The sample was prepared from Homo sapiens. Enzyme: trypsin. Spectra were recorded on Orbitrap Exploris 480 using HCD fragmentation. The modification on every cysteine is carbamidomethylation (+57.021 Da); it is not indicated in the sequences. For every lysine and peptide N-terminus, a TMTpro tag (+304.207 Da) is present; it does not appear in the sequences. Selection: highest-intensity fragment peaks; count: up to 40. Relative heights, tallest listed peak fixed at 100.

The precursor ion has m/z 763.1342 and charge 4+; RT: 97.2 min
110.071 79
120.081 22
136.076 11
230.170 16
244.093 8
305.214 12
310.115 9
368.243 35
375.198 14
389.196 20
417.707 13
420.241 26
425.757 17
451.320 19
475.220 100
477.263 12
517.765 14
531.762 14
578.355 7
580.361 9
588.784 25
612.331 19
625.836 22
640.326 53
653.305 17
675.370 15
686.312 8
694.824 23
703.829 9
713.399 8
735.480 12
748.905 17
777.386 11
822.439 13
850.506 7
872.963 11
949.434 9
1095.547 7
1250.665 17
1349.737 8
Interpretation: N(deam)GYHGDLNETFFVGEVDDGARK
Reliability: 99%
PTMs: deamidation on N1
Monoisotopic mass: 3048.5074 Da
Explained intensity: 89%
Bond coverage: 16 of 21
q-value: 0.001
Protein: Methionine aminopeptidase 1 (METAP1, P53582)
Position in protein: 226-247
Species: Homo sapiens
Labelled peaks: immonium H at 110.071; immonium F at 120.081; immonium Y at 136.076; int. NE at 244.093; whole tag at 305.214; int. HGD at 310.115; y4^2+ at 368.243; b4^2+ at 389.196; b5^2+ at 417.707; b1 at 420.241; y5^2+ at 425.757; y1 at 451.320; b6^2+ at 475.220; b2 at 477.263; b7^2+ at 531.762; b8^2+ at 588.784; a3 at 612.331; y9^2+ at 625.836; b3 at 640.326; b9^2+ at 653.305; y10^2+ at 675.370; b10-H2O^2+ at 694.824; b10^2+ at 703.829; y4 at 735.480; y11^2+ at 748.905; b4 at 777.386; y12^2+ at 822.439; y5 at 850.506; y13^2+ at 872.963; b6 at 949.434; y9 at 1250.665; y10 at 1349.737